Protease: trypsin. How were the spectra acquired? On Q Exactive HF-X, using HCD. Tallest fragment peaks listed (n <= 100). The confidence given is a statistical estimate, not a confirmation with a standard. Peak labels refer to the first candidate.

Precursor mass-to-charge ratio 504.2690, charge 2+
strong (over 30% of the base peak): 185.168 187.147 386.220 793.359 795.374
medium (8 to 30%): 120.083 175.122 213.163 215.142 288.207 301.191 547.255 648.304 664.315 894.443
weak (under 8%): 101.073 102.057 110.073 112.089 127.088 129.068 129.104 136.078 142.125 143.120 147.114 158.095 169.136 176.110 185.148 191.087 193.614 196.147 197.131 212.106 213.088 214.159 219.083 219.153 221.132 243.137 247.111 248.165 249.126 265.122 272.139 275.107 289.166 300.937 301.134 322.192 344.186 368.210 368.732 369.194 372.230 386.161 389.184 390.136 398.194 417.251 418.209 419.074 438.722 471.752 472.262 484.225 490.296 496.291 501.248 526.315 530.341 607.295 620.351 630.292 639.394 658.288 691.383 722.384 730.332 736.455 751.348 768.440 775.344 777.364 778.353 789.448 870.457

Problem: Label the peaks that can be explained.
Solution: {"imm(E)": 102.057, "imm(R-NH3)": 112.089, "imm(F)": 120.083, "y1-NH3": 158.095, "y1": 175.122, "a2": 185.168, "b2": 213.163, "y4-H2O²⁺": 265.122, "y2-NH3": 272.139, "y2": 289.166, "y6-H2O²⁺": 389.184, "y6²⁺": 398.194, "y3": 418.209, "y7-H2O²⁺": 438.722, "y4": 547.255, "y5-H2O": 630.292, "y5": 648.304, "y6-H2O": 777.364, "y6-NH3": 778.353, "y6": 795.374, "y7": 894.443}

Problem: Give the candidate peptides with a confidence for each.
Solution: IVFTEENR
Probability: 99%